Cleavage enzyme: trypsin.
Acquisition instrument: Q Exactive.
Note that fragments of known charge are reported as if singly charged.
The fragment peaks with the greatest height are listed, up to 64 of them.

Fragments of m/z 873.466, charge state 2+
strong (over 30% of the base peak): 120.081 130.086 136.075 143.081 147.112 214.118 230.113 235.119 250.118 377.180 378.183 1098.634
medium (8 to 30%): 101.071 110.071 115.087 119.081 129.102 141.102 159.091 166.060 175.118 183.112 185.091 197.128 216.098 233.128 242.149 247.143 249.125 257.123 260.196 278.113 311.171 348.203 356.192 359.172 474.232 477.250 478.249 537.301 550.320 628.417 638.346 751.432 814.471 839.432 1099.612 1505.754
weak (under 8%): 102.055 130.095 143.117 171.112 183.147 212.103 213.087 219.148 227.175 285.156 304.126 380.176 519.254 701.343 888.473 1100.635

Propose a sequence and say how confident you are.
AAVNYEPHLLTNYLK
ID confidence: 0.99
Close rivals: -

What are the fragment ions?
102.055 = imm(E) | 110.071 = imm(H) | 115.087 = a2 | 129.102 = y1-18 | 130.086 = y1-17 | 136.075 = imm(Y) | 143.081 = b2 | 147.112 = y1 | 242.149 = b3 | 260.196 = y2 | 285.156 = internal AVN | 348.203 = internal PHL | 356.192 = b4 | 377.180 = internal VNY | 519.254 = b5 | 537.301 = y4 | 638.346 = y5 | 751.432 = y6 | 1098.634 = y9

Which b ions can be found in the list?
b2, b3, b4 and b5.

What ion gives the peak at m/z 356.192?
Ion: b4. m/z: 356.192. Corresponds to the first 4 residues (AAVN), charge 1+.

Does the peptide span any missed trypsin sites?
No missed cleavages.